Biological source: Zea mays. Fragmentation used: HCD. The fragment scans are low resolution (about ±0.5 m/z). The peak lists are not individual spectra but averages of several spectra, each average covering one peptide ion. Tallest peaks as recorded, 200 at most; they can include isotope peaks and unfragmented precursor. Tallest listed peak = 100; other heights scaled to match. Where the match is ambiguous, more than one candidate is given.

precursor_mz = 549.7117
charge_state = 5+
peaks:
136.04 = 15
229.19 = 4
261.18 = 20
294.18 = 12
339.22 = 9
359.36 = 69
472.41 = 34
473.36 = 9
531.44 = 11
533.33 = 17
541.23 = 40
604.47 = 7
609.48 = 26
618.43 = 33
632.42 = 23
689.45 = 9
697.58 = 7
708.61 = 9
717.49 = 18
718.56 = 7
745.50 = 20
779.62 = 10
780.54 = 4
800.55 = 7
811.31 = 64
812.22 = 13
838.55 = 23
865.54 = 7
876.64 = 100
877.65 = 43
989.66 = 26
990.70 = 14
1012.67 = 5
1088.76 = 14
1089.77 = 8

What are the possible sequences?
GRPHAVVM(ox)PYPLQGHVIPAVHLALR
P(correct): 99%

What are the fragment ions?
136.04 immonium Y, 294.18 b3-17, 359.36 y3, 472.41 y4, 473.36 y4+i, 541.23 y15^3, 609.48 y5, 618.43 b6, 689.45 a7, 708.61 y6, 717.49 b7, 718.56 b7+i, 779.62 y7, 780.54 y7+i, 811.31 y15^2, 876.64 y8, 877.65 y8+i, 989.66 y9, 990.70 y9+i, 1088.76 y10, 1089.77 y10+i

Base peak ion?
For m/z 876.64, the assignment is y8: the last 8 residues (PAVHLALR), charge 1+.